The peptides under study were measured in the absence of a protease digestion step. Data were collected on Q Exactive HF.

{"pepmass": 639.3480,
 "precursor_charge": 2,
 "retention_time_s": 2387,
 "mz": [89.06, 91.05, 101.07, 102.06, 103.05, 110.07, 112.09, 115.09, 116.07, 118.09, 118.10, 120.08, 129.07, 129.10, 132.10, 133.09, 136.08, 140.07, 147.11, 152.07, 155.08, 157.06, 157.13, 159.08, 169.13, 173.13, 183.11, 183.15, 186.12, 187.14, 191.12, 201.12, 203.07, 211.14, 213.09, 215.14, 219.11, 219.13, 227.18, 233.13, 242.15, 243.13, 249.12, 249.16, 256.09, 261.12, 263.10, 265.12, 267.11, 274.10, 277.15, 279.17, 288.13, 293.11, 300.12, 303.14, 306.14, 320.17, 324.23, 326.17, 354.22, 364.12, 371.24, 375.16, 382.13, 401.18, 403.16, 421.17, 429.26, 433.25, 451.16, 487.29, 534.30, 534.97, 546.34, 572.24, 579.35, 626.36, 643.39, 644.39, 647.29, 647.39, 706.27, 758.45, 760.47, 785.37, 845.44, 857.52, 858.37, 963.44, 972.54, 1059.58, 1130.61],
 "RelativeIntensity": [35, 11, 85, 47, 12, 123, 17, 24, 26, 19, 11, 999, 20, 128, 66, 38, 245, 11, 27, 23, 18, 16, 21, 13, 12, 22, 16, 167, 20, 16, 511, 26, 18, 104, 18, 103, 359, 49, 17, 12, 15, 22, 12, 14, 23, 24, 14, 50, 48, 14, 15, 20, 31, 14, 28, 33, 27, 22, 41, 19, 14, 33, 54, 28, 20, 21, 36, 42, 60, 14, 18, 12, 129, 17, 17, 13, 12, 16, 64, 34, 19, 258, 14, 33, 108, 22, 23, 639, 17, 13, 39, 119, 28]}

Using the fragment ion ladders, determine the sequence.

In neutral form, the 2+ precursor at m/z 639.3480 has a mass of 1276.681 Da.

Stepping through the y ions from the C-terminus, beginning from water plus a proton (19.018):
y1 118.09: +99.07 = V
y2 215.14: +97.05 = P
y3 371.24: +156.10 = R
y4 534.30: +163.06 = Y
y5 647.39: +113.09 = L/I
y6 760.47: +113.08 = L/I
y7 857.52: +97.05 = P
y9 1059.58: +202.06 = a gap, perhaps A + M, or C + V, or D + S
y10 1130.61: +71.03 = A
Difference between MH+ and the last y ion: 147.08 = F

b ladder (N-terminus first), start = proton (1.007):
b2 219.11: +218.10 = a gap, perhaps A + F
b3 306.14: +87.03 = S
b4 421.17: +115.03 = D

matched_peptide = FASDPILYRPV; calculated_mass = 1276.682 Da. The steps do not tell L from I, so the letters chosen there are not shown by the ladders.

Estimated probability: 99%
Labelled peaks:
immonium R-NH3 112.09
y1+ 118.09
immonium F 120.08
immonium Y 136.08
int(AS) 159.08
int(PI-CO) 183.15
a2+ 191.12
int(SD) 203.07
int(PI) 211.14
int(DP) 213.09
y2+ 215.14
b2+ 219.11
int(IL) 227.18
int(LY-CO) 249.16
int(ASD-H2O) 256.09
int(ASD) 274.10
int(LY) 277.15
b3-H2O+ 288.13
int(SDP) 300.12
b3+ 306.14
int(YR) 320.17
int(PIL) 324.23
int(DPI) 326.17
y3-NH3+ 354.22
y3+ 371.24
b4-H2O+ 403.16
b4+ 421.17
y7++ 429.26
int(LYR) 433.25
int(PILY) 487.29
y4+ 534.30
int(ILYR) 546.34
int(PILYR) 643.39
y5+ 647.39
y6+ 760.47
y7+ 857.52
y9+ 1059.58
y10+ 1130.61